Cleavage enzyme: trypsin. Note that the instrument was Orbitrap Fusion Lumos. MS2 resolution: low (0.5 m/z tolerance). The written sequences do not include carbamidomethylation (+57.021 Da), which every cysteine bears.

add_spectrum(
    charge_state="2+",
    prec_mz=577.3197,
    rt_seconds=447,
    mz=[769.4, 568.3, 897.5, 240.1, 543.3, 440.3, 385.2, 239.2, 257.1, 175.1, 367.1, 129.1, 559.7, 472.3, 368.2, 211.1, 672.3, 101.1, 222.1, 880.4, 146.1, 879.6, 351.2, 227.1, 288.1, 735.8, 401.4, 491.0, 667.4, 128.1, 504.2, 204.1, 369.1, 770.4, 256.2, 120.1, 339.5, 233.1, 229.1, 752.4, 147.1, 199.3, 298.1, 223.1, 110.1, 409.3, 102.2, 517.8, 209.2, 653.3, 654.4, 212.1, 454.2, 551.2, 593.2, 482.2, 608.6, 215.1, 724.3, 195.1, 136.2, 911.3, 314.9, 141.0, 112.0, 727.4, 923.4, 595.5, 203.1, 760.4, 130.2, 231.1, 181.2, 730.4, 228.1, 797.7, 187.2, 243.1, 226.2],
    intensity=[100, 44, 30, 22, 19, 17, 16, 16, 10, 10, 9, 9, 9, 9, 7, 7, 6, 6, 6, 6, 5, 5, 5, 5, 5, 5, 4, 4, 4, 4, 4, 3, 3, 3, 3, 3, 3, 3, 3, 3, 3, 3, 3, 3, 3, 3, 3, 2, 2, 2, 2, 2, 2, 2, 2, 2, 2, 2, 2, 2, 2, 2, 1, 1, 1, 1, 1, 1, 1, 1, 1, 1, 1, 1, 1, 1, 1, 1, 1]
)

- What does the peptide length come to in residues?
  10 amino acid residues.

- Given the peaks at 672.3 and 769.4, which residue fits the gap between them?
  With a residue mass of 97.1, proline (P) matches the gap of 97.1.

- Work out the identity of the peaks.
  a1 (101.1) | y1 (175.1) | a2 (229.1) | b2-H2O (239.2) | b2-NH3 (240.1) | b2 (257.1) | y2 (288.1) | b3-H2O (367.1) | b3 or y7²⁺ (385.2) | y3 (401.4) | y8-H2O²⁺ (440.3) | y4 (472.3) | b4 (482.2) | y5 (543.3) | p-H2O²⁺ (568.3) | b5-H2O (593.2) | y6 (672.3) | y7-NH3 (752.4) | y7 (769.4) | y7 13C (770.4) | y8-NH3 (880.4) | y8 (897.5)

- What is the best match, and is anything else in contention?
  QQQPEAALLR
Assignment confidence: firm

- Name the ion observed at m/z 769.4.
  That's y7 at m/z 769.4, in other words the last 7 residues (PEAALLR), charge 1+.

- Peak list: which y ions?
  y1, y2, y3, y4, y5, y6, y7 and y8.